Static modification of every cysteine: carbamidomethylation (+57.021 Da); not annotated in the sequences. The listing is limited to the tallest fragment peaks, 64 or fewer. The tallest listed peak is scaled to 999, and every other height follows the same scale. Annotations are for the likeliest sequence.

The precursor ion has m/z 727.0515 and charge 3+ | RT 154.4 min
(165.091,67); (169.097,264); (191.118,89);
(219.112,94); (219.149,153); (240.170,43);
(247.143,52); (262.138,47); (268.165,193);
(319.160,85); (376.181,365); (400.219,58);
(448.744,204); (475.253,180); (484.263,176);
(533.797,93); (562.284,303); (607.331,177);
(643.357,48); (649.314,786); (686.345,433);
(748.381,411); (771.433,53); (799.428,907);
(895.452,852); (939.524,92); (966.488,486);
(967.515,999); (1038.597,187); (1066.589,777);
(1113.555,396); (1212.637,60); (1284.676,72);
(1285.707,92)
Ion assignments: 262.14 y(2) +DK | 319.16 y(3) +G | 376.18 y(4) +G | 475.25 y(5) +V | 562.28 y(6) +S | 649.31 y(7) +S | 748.38 y(8) +V | 895.45 y(9) +F | 966.49 y(10) +A | 1113.56 y(11) +F | 686.35 b(6) | 799.43 b(7) +L | 400.22 b(7)++ | 448.74 b(8)++ +P | 967.52 b(9) +A | 484.26 b(9)++ | 1066.59 b(10) +V | 533.80 b(10)++ | 607.33 b(11)++ +F | 771.43 a(7) | 939.52 a(9) | 1038.60 a(10) | 169.10 int. PA | 191.12 int. FA-CO | 219.11 int. FA | 219.15 int. VF-CO | 247.14 int. VF | 268.17 int. PAV
Candidate sequences: {"DRLTAELPAVFAFVSSVGGDK": 0.99}
Calculated monoisotopic mass: 2178.1321 Da; Mass error: +0.3 ppm; Explained intensity: 96%; Cleavages seen: 14 of 20; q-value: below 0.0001; From protein: Importin N-terminal domain-containing protein (CHLRE_01g034000v5, A0A2K3E702); Species: Chlamydomonas reinhardtii; Precursor neutral mass: 2178.133 Da; Residues the ladder does not order: D1-E6, D20-K21

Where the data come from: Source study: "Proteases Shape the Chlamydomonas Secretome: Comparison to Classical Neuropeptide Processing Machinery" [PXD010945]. Species sampled: Chlamydomonas reinhardtii. Conditions of this sample: material: soluble secretome of mating gametes; extract: SDS-PAGE gel slice, tryptic digest. Peptides were produced with trypsin as the protease. Which instrument? Orbitrap Fusion.